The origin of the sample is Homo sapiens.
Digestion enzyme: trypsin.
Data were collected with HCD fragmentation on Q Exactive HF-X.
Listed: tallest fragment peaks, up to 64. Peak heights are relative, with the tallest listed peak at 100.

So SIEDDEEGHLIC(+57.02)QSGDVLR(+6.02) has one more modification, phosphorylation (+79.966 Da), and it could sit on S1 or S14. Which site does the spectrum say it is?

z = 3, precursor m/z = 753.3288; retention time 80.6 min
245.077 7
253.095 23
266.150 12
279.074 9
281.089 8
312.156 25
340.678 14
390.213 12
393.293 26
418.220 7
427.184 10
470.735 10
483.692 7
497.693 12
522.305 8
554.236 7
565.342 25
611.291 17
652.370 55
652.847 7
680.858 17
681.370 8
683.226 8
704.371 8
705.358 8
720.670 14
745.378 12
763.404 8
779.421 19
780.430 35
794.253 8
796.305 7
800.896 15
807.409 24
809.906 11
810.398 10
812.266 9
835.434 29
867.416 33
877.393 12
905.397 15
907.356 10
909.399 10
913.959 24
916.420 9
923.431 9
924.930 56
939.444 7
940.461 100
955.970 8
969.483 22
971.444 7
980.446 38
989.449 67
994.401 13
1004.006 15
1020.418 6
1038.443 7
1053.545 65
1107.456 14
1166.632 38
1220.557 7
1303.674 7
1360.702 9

Placement on S1 fits y(8) at 940.461, y(17)++ at 989.449 and y(9) at 1053.545; placement on S14 does not. The modification is on S1: S(+79.97)IEDDEEGHLIC(+57.02)QSGDVLR(+6.02).

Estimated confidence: almost certain
Fragment assignments: 245.08 = internal ED, 253.10 = a(2), 281.09 = b(2), 312.16 = b(3)-H3PO4, 393.29 = y(3), 427.18 = b(4)-H3PO4, 470.74 = y(8)++, 497.69 = b(9)-H3PO4++, 554.24 = b(10)-H3PO4++, 565.34 = y(5), 652.37 = y(6), 680.86 = y(12)++, 720.67 = precursor-H3PO4+++, 745.38 = y(13)++, 763.40 = y(7)-NH3, 780.43 = y(7), 800.90 = y(14)-H2O++, 809.91 = y(14)++, 867.42 = y(15)++, 916.42 = y(16)-NH3++, 923.43 = y(8)-NH3, 924.93 = y(16)++, 940.46 = y(8), 980.45 = y(17)-H2O++, 989.45 = y(17)++, 1053.55 = y(9), 1107.46 = b(10)-H3PO4, 1166.63 = y(10), 1220.56 = b(11)-H3PO4, 1303.67 = y(11), 1360.70 = y(12)